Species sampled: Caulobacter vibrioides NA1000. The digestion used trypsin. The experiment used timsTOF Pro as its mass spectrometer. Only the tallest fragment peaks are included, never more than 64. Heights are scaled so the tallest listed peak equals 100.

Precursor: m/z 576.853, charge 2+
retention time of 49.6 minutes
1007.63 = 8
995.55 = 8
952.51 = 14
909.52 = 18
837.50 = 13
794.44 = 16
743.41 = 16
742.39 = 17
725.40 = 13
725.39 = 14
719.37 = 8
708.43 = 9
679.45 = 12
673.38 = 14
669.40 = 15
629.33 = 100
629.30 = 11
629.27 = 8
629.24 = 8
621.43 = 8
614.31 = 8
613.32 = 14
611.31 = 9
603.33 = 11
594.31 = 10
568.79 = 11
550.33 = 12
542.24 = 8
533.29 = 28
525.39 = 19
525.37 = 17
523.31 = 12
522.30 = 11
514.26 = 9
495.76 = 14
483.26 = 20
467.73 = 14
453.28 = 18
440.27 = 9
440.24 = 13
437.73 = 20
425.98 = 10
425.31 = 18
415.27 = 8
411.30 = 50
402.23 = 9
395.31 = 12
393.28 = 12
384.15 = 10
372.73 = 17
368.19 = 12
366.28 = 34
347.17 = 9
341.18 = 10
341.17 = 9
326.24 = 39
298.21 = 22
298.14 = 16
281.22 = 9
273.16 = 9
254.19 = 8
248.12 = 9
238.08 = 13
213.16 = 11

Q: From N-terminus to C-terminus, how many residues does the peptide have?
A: 11 residues long.

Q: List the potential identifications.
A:
1. VVVLLPINGTQ (very strong)

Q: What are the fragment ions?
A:
- y(6), 629.33
- b(4), 411.30
- internal VLL, 326.24
- b(3), 298.21
- internal PINGT, 483.26
- internal VVLL, 425.31
- y(7)-NH3, 725.39
- y(8)-H2O, 837.50
- b(4)-H2O, 393.28
- y(6)-H2O, 611.31
- y(2), 248.12
- y(5)-H2O, 514.26
- b(6), 621.43

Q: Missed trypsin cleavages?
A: None.

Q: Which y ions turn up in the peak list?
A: y2 and y6.

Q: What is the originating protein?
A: Photosensory histidine protein kinase LovK (lovK, A0A0H3C379), residues 358 to 368.